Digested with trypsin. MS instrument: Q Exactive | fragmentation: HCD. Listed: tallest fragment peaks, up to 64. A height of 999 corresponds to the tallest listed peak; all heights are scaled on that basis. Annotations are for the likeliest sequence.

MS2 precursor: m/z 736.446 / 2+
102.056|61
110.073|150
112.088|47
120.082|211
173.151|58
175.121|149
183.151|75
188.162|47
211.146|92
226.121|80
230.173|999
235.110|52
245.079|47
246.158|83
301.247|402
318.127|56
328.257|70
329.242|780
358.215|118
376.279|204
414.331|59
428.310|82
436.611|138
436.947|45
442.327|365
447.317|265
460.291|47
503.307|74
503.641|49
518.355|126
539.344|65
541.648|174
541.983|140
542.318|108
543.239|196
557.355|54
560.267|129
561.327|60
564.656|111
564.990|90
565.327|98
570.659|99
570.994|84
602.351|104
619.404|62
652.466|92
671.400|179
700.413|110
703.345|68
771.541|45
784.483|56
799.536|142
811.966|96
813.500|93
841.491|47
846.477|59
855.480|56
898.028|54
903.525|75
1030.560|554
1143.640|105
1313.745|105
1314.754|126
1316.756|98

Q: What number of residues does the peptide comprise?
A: Its length is 10 residues.

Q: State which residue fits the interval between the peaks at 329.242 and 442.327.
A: Spacing 113.085 -> leucine or isoleucine (L/I), residue mass 113.084.

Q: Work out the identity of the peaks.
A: 175.121 y1; 560.267 y4; 1030.560 y8; 1143.640 y9; 329.242 b1; 442.327 b2; 652.466 b4; 799.536 b5; 318.127 y2-NH3; 543.239 y4-NH3; 301.247 a1; 414.331 a2; 771.541 a5; 358.215 int PLF; 112.088 imm R-NH3; 120.082 imm F; 230.173 cleaved tag

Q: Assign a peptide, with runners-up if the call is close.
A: {"(+229.16)-VIPLFLPQC(+57.02)R": "very strong"}